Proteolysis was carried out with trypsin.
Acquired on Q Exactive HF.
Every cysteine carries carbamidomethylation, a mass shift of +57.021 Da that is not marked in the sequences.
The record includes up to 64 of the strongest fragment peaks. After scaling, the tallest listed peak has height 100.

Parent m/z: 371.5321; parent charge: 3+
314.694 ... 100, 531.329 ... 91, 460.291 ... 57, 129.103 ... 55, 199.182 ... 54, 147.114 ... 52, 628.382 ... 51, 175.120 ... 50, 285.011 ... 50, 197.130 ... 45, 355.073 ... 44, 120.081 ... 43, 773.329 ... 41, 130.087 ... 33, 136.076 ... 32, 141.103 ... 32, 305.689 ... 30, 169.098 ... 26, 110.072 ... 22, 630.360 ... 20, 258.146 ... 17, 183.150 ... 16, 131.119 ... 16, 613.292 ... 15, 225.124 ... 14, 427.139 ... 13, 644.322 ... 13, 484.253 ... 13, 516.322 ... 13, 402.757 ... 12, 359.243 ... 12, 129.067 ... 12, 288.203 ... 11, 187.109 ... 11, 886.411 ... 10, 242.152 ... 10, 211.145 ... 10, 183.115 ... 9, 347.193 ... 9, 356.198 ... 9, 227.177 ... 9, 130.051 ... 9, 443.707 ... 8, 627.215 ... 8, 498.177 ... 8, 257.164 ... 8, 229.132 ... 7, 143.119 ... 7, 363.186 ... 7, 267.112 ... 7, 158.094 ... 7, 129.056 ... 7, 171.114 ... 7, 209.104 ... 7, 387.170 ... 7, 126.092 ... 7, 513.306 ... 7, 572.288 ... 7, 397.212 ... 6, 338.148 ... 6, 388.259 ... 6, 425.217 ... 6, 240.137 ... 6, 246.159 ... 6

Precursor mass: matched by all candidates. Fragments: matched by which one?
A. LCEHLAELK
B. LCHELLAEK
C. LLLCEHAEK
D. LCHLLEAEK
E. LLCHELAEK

LLLCEHAEK (C). For the b and y ions, the match counts are 1 for A, 2 for B, 9 for C, 2 for D and 5 for E.

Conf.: 0.99
Labelled peaks: [(147.11, "y1"), (347.19, "y3"), (484.25, "y4"), (613.29, "y5"), (773.33, "y6"), (387.17, "y6++"), (886.41, "y7"), (443.71, "y7++"), (227.18, "b2"), (129.10, "y1-H2O"), (130.09, "y1-NH3"), (258.15, "y2-H2O"), (199.18, "a2"), (338.15, "EHA internal"), (427.14, "CEH internal"), (498.18, "CEHA internal"), (110.07, "H immonium")]